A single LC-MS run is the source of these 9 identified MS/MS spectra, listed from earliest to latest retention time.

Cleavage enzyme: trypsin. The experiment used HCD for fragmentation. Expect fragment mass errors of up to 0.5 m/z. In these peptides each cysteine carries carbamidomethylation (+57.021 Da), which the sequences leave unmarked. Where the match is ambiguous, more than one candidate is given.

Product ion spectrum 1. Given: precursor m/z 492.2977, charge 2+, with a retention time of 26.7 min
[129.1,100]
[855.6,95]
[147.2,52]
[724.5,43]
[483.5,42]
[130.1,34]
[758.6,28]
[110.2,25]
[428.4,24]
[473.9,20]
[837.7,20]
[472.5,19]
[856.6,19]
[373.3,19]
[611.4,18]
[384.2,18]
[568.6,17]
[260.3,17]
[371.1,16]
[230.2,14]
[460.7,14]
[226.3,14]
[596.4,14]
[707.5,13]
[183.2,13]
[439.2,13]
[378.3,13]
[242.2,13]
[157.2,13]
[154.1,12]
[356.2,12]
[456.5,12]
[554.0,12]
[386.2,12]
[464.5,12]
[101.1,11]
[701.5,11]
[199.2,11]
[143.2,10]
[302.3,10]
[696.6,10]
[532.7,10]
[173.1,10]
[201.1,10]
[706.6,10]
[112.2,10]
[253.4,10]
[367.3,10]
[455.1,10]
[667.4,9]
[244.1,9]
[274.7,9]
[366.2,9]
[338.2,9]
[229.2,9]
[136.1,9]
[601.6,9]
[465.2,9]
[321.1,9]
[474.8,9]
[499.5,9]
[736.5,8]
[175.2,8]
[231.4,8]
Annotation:
101.1,a1
129.1,y1-H2O
147.2,y1
226.3,b2
260.3,y2
373.3,y3
428.4,y8++
472.5,y4
483.5,prec-H2O++
611.4,b6
701.5,y6
706.6,b7-H2O
707.5,b7-NH3
724.5,b7
758.6,y7
837.7,b8
855.6,y8
856.6,y8 isotope
Ranked matches:
1) KPGNDVLLK (prob. 99%)
PTMs: none | Precursor error: -0.3 ppm | Bonds covered: 7 of 8 | Protein's organism: Deinococcus radiodurans

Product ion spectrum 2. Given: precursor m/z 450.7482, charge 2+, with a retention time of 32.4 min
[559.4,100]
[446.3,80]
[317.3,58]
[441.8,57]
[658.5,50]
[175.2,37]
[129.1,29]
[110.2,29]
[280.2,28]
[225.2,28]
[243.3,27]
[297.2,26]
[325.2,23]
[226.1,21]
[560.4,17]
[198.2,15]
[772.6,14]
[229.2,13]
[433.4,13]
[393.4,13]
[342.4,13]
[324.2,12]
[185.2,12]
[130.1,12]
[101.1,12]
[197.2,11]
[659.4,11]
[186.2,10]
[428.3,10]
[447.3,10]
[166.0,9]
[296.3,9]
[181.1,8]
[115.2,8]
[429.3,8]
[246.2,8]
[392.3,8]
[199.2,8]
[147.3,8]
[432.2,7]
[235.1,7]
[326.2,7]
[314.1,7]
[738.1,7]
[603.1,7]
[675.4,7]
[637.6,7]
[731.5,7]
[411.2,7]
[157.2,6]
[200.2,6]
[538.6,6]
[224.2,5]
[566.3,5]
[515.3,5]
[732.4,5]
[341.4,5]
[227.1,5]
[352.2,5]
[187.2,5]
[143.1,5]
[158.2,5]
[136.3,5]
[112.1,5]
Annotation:
157.2,y1-H2O
175.2,y1
225.2,b2-H2O
243.3,b2
246.2,y2
280.2,y5++
317.3,y3
324.2,b3-H2O
325.2,b3-NH3
342.4,b3
428.3,y4-H2O
441.8,prec-H2O++
446.3,y4
447.3,y4 isotope
559.4,y5
560.4,y5 isotope
566.3,b5-H2O
658.5,y6
659.4,y6 isotope
772.6,y7
Ranked matches:
1) QNVLEAAR (prob. 99%)
PTMs: none | Precursor error: -0.7 ppm | Bonds covered: 7 of 7

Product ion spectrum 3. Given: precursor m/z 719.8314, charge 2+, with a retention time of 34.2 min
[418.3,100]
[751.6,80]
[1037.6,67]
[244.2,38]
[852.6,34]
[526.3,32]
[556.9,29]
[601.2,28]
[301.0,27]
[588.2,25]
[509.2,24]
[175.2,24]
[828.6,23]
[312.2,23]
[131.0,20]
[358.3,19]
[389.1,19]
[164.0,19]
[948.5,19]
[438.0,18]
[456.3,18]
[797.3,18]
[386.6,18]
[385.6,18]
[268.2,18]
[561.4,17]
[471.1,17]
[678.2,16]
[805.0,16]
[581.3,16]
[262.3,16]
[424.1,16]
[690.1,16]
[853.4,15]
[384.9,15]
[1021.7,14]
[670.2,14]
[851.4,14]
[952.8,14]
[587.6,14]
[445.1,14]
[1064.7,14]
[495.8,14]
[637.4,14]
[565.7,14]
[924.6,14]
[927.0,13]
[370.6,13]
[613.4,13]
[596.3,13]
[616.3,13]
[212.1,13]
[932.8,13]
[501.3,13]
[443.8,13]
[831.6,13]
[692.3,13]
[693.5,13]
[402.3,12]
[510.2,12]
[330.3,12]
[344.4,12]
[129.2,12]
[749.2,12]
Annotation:
175.2,y1
402.3,b4
418.3,y4
581.3,y5
751.6,y7
852.6,y8
853.4,y8 isotope
1021.7,b10
1037.6,y10
Ranked matches:
1) TGDQGQTGLYGADR (prob. 90%)
PTMs: none | Precursor error: -0.1 ppm | Bonds covered: 6 of 13 | Protein's organism: Deinococcus radiodurans

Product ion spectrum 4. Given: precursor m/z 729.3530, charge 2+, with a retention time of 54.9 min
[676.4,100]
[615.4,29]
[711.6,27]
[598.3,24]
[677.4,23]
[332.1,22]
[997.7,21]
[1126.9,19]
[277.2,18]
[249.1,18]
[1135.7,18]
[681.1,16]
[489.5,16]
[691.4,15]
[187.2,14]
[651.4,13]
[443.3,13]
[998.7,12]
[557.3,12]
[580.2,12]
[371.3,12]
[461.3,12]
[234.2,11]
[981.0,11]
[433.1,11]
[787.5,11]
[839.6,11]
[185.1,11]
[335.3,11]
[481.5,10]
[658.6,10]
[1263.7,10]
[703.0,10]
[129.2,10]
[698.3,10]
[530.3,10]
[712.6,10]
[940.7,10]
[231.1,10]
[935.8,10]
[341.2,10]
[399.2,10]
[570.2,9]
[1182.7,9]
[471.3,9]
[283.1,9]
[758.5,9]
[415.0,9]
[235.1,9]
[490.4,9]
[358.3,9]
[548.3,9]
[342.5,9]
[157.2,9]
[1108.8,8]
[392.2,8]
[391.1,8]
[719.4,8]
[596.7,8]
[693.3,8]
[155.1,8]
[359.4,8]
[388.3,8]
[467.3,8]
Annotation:
129.2,y1-H2O
157.2,a2
185.1,b2
234.2,y2
332.1,b3
335.3,y3
443.3,b4-H2O
461.3,b4
676.4,y6
677.4,y6 isotope
839.6,y7
940.7,y8
997.7,y9
998.7,y9 isotope
Ranked matches:
1) IAM(ox)EGTYPPFTSK (prob. 99%)
PTMs: oxidation on M3 | Precursor error: +0.4 ppm | Bonds covered: 8 of 12 | Protein's organism: Deinococcus radiodurans

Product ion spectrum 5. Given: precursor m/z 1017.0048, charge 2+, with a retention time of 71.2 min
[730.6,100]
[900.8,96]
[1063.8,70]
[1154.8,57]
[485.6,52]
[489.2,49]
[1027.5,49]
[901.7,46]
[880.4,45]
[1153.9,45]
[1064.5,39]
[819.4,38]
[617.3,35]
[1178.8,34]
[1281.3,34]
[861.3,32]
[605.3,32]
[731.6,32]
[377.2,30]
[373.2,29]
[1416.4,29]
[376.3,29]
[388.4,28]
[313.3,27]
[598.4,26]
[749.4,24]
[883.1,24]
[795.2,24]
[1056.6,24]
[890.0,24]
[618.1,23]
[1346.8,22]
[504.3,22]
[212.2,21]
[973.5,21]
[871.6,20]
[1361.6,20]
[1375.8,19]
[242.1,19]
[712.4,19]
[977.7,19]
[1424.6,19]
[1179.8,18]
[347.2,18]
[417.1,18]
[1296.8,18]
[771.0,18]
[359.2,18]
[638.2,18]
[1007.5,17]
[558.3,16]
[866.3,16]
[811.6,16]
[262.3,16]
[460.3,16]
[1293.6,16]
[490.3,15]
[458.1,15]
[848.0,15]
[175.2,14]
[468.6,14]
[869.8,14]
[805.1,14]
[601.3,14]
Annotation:
242.1,y2-H2O
313.3,b3
388.4,y3
460.3,b4
485.6,y4
861.3,y16++
871.6,y8
880.4,b8
977.7,b9
1056.6,y10
1153.9,y11
Ranked matches:
1) IAQFM(ox)SADPNATADVPQLK (prob. 90%)
PTMs: oxidation on M5 | Precursor error: +0.7 ppm | Bonds covered: 7 of 18 | Protein's organism: Deinococcus radiodurans

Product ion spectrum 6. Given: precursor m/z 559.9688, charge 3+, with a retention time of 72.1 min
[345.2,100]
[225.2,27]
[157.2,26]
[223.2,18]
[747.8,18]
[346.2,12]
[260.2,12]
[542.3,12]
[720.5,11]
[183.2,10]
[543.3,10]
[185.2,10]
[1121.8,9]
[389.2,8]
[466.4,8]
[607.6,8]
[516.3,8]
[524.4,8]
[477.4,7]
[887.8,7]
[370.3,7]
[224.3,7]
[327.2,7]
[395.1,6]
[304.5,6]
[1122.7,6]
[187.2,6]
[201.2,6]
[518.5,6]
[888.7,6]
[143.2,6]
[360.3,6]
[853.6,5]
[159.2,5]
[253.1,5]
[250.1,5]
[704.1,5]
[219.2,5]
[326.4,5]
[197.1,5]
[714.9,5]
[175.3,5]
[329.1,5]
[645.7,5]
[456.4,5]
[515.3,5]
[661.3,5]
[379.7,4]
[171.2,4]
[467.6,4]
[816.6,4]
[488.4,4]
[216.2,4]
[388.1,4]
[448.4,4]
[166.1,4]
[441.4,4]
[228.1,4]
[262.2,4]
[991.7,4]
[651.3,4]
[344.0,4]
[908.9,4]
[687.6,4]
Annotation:
157.2,a2 or y1-H2O
175.3,y1
185.2,b2
345.2,y3
687.6,y7
704.1,y14++
747.8,y15++
816.6,y8
887.8,y9
991.7,b10
1121.8,y11
1122.7,y11 isotope
Ranked matches:
1) ALSDGLPHAESLAAAVR (prob. 98%)
PTMs: none | Precursor error: -0.0 ppm | Bonds covered: 8 of 16 | Protein's organism: Deinococcus radiodurans

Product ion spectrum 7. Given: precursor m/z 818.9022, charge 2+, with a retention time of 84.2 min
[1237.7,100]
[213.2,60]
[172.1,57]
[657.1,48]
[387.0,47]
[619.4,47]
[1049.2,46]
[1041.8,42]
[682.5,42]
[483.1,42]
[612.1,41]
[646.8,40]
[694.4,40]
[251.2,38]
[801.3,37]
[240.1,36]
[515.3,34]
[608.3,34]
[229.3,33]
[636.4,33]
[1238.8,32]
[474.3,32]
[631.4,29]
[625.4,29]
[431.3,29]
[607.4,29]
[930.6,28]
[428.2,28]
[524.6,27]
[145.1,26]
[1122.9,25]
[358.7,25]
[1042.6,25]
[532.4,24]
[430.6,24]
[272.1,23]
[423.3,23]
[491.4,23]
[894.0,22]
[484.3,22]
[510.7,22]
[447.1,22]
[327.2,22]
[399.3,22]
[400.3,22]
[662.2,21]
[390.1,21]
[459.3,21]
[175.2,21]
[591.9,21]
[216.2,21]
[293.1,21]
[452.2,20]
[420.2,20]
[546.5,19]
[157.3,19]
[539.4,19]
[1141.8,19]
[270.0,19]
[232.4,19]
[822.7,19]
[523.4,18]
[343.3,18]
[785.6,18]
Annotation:
157.3,y1-H2O
172.1,b2
175.2,y1
232.4,y2
327.2,y3-H2O
491.4,y4-NH3
636.4,y5
1041.8,y8
1042.6,y8 isotope
1237.7,y10
1238.8,y10 isotope
Ranked matches:
1) GNLDPVFEEQYLGR (prob. 99%)
PTMs: none | Precursor error: +0.3 ppm | Bonds covered: 6 of 13 | Protein's organism: Deinococcus radiodurans

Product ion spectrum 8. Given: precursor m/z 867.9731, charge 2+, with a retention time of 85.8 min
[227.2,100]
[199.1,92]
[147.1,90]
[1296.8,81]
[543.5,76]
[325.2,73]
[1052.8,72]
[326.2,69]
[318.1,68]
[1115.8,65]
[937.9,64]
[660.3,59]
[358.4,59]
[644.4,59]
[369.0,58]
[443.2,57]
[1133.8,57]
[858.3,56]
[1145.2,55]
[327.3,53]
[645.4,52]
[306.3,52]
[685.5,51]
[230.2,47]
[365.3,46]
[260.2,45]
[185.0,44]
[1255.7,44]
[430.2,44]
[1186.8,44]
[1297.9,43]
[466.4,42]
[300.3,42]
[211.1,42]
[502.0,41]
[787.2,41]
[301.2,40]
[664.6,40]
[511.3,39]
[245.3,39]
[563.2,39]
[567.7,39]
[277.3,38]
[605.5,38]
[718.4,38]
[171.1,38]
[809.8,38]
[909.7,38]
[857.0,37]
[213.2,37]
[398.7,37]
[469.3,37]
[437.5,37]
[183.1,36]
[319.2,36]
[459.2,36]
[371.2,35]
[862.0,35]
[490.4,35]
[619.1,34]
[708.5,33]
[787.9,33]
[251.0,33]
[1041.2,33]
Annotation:
227.2,b2
469.3,y8++
685.5,y6
1052.8,y9
1296.8,y11
1297.9,y11 isotope
Ranked matches:
1) ILVIEDDHDIANVLR (prob. 90%)
PTMs: none | Precursor error: +0.3 ppm | Bonds covered: 5 of 14 | Protein's organism: Deinococcus radiodurans

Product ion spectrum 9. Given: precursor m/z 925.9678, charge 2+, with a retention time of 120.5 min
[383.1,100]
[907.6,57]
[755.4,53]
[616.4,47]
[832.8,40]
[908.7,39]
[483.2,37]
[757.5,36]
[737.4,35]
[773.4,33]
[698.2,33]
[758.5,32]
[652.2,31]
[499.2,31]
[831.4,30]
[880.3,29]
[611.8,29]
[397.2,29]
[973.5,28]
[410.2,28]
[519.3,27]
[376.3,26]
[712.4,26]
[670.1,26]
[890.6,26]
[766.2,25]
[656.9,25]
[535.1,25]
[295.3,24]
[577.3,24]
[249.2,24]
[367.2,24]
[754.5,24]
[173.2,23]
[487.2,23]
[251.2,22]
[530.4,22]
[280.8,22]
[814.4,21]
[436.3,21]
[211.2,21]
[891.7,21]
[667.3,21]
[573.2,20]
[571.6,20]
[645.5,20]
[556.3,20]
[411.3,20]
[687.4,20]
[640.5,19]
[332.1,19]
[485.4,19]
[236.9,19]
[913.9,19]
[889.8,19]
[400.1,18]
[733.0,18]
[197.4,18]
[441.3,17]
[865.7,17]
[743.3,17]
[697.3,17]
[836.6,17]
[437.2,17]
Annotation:
376.3,b3
519.3,y5
616.4,y6
687.4,y7
737.4,a6
973.5,y10
Ranked matches:
1) DFLFELLSQAAPSGAER (prob. 90%)
PTMs: none | Precursor error: +0.0 ppm | Bonds covered: 5 of 16 | Protein's organism: Deinococcus radiodurans